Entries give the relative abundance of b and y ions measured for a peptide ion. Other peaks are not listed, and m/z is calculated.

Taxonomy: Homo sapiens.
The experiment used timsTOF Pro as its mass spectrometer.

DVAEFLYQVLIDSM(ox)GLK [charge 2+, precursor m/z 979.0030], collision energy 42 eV
551.286 [0.248] = y5,
562.251 [0.444] = b5,
666.313 [1.000] = y6,
675.335 [0.496] = b6,
779.397 [0.504] = y7,
838.398 [0.579] = b7,
892.481 [0.451] = y8,
991.549 [0.812] = y9,
1065.525 [0.406] = b9,
1282.671 [0.068] = y11,
1395.755 [0.428] = y12

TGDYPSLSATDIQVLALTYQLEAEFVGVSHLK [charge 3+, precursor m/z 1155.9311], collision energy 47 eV
274.103 [0.468] = b3,
437.167 [0.564] = b4,
484.288 [1.000] = y4,
621.251 [0.519] = b6,
640.378 [0.673] = y6,
728.893 [0.609] = y13^2,
734.336 [0.429] = b7,
739.446 [0.289] = y7,
810.425 [0.686] = y14^2,
821.368 [0.295] = b8,
860.949 [0.385] = y15^2,
886.515 [0.289] = y8,
917.491 [0.436] = y16^2,
1086.594 [0.558] = y10,
1215.637 [0.365] = y11,
1221.563 [0.519] = b12,
1366.729 [0.808] = y25^2,
1448.690 [0.186] = b14,
1515.313 [0.539] = y28^2

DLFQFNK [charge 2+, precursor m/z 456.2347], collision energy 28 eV
261.156 [0.593] = y2,
408.224 [1.000] = y3,
536.283 [0.529] = y4,
683.351 [0.453] = y5,
796.435 [0.250] = y6

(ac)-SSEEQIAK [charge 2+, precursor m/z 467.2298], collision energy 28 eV
218.150 [0.967] = y2,
459.293 [1.000] = y4,
588.335 [0.779] = y5,
716.310 [0.517] = b6,
717.378 [0.697] = y6

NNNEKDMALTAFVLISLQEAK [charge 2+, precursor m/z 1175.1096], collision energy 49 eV
475.251 [0.654] = y4,
675.367 [0.628] = y6,
788.451 [0.346] = y7,
846.341 [1.000] = b7,
901.535 [0.308] = y8,
917.378 [0.244] = b8,
1147.672 [0.449] = y10,
1319.757 [0.327] = y12

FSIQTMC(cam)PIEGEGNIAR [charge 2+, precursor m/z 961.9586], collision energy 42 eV
476.250 [0.652] = b4,
530.305 [0.424] = y5,
577.298 [0.487] = b5,
659.347 [0.215] = y6,
708.339 [0.354] = b6,
716.369 [0.361] = y7,
845.411 [0.639] = y8,
868.369 [0.443] = b7,
958.495 [0.266] = y9,
1055.548 [1.000] = y10,
1078.506 [0.449] = b9,
1207.549 [0.418] = b10,
1215.579 [0.297] = y11,
1346.619 [0.057] = y12,
1447.667 [0.665] = y13,
1575.725 [0.253] = y14

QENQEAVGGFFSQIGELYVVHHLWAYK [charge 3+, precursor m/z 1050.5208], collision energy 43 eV
258.108 [0.664] = b2,
372.151 [0.544] = b3,
381.213 [0.624] = y3,
500.210 [0.203] = b4,
567.293 [0.314] = y4,
629.253 [0.345] = b5,
658.351 [0.473] = y10^2,
700.290 [0.686] = b6,
799.358 [1.000] = b7,
807.925 [0.655] = y13^2,
817.436 [0.394] = y6,
856.380 [0.288] = b8,
954.494 [0.482] = y7,
972.012 [0.434] = y16^2,
1045.547 [0.376] = y17^2,
1060.469 [0.788] = b10,
1147.591 [0.788] = y19^2,
1152.631 [0.093] = y9,
1176.102 [0.620] = y20^2,
1225.636 [0.597] = y21^2,
1235.593 [0.438] = b22^2,
1261.155 [0.531] = y22^2,
1315.695 [0.283] = y10,
1325.676 [0.509] = y23^2,
1428.779 [0.363] = y11

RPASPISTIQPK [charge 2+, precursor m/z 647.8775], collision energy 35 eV
372.224 [1.000] = y3,
412.230 [0.605] = b4,
622.367 [0.849] = b6,
709.399 [0.748] = b7,
810.447 [0.454] = b8,
923.531 [0.824] = b9,
1051.589 [0.689] = b10

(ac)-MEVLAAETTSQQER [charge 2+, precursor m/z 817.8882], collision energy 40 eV
303.101 [0.482] = b2,
402.169 [1.000] = b3,
432.220 [0.560] = y3,
515.253 [0.596] = b4,
560.279 [0.482] = y4,
586.291 [0.632] = b5,
647.311 [0.614] = y5,
657.328 [0.512] = b6,
748.358 [0.404] = y6,
849.406 [0.729] = y7,
887.418 [0.530] = b8,
978.449 [0.271] = y8,
1049.486 [0.976] = y9,
1120.523 [0.832] = y10,
1233.607 [0.157] = y11,
1332.675 [0.367] = y12